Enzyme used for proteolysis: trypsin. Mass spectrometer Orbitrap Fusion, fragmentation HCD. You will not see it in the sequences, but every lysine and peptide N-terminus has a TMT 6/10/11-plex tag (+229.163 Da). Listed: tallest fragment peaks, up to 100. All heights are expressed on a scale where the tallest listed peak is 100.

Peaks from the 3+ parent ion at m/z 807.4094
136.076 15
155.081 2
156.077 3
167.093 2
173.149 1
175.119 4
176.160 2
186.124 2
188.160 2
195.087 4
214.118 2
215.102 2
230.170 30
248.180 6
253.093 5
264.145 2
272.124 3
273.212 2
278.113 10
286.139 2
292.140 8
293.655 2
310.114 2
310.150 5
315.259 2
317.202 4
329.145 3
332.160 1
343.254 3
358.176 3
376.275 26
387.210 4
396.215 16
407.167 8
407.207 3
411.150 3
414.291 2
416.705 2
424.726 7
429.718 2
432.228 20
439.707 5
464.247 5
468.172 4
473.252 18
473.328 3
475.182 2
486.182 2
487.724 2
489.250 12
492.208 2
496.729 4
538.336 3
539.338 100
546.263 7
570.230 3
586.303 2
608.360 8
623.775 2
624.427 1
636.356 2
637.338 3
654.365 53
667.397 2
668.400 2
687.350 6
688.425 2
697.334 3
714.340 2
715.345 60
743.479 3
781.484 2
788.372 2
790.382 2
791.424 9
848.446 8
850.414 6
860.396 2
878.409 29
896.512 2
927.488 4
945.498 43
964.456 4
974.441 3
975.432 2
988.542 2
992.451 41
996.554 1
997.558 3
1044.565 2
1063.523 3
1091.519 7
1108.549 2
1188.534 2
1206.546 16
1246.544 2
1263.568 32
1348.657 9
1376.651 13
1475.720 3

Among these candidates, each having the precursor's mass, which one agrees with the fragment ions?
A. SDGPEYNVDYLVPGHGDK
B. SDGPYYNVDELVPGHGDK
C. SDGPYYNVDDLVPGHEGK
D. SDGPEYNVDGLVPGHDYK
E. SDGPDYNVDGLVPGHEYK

Candidate D: SDGPEYNVDGLVPGHDYK.

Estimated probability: 99%
Fragment assignments:
539.338 → y2+
715.345 → b5+
654.365 → y3+
945.498 → y6+
992.451 → b7+
1263.568 → b10+
230.170 → tag ion
878.409 → b6+
376.275 → y1+
432.228 → b2+
473.252 → y6++
396.215 → y4++
1206.546 → b9+
136.076 → imm(Y)
1376.651 → b11+
489.250 → b3+
278.113 → int. YN
791.424 → y4+
1348.657 → a11+
407.167 → int. PGHD
292.140 → int. PGH
848.446 → y5+
424.726 → y5++
1091.519 → b8+
687.350 → a5+
850.414 → a6+
253.093 → int. HD
464.247 → y6-H2O++
195.087 → int. GH
387.210 → y4-H2O++
964.456 → a7+
927.488 → y6-H2O+
317.202 → b1+
974.441 → b7-H2O+
1475.720 → b12+
329.145 → int. NVD
637.338 → y3-NH3+
272.124 → int. VDG
570.230 → int. PGHDY
1063.523 → a8+
697.334 → b5-H2O+
214.118 → int. NV
860.396 → b6-H2O+
1044.565 → y7+
186.124 → int. NV-CO
1246.544 → b10-NH3+
636.356 → y3-H2O+
286.139 → int. DGL
167.093 → int. GH-CO
492.208 → int. YNVD
975.432 → b7-NH3+
310.114 → int. GHD
1188.534 → b9-H2O+
586.303 → b4+
215.102 → int. VD
155.081 → int. GP